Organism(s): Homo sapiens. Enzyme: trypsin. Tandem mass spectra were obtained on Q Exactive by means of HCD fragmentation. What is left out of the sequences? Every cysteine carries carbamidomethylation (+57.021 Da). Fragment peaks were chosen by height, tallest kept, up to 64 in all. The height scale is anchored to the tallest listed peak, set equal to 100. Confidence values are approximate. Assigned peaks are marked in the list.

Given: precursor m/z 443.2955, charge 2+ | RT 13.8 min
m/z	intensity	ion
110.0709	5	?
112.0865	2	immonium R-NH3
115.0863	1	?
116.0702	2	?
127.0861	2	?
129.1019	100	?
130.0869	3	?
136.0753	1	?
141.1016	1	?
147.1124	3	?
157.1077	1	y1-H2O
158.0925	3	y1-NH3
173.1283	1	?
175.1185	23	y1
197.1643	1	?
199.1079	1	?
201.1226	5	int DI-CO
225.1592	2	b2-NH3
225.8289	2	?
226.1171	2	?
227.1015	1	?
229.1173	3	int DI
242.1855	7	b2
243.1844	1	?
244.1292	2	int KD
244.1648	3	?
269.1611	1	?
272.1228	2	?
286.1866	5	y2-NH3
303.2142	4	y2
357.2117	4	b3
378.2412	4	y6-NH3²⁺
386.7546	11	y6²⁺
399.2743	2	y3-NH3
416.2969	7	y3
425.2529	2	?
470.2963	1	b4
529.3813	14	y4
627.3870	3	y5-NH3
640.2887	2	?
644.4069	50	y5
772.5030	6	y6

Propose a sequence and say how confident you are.
1. LKDIIKR, 90%

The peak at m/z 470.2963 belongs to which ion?
The peak at m/z 470.2963 is the ion b4, which here means the first 4 residues (LKDI), charge 1+.